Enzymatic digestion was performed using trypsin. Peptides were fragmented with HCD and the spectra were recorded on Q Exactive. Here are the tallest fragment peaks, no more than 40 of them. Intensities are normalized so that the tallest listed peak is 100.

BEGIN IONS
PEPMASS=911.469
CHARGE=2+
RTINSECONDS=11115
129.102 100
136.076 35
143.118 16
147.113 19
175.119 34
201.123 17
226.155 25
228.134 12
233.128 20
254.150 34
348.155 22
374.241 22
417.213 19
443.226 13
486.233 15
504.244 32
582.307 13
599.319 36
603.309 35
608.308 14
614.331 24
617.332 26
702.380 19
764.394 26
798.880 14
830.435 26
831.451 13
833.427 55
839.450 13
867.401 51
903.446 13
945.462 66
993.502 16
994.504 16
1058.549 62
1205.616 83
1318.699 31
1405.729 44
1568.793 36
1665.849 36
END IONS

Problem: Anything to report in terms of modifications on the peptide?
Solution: Yes, the peptide bears carbamidomethylation on the N-terminus.

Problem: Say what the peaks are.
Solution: y1 +K = 147.113; y4 +GAV = 374.241; y6 +ND = 603.309; y7 +V = 702.380; y8 +Q = 830.435; y9 +D = 945.462; y10 +L = 1058.549; y11 +F = 1205.616; y12 +L = 1318.699; y13 +S = 1405.729; y14 +Y = 1568.793; y15 +P = 1665.849; y15^2+ = 833.427; b2 +[Carbamidomethyl]-VP = 254.150; b3 +Y = 417.213; b4 +S = 504.244; b5 +L = 617.332; b6 +F = 764.394; b4-H2O = 486.233; b5-H2O = 599.319; a1 = 129.102; a2 = 226.155; internal SL = 201.123; internal QV = 228.134; internal PYS = 348.155; internal PYSLF = 608.308; imm. Y = 136.076

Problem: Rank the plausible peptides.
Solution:
#1 [Carbamidomethyl]-VPYSLFLDQVNDGAVK, probability 0.85

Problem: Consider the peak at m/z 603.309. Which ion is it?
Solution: The signal at m/z 603.309 corresponds to y6, namely the last 6 residues (NDGAVK), charge 1+.

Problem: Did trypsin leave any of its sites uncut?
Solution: The peptide contains none.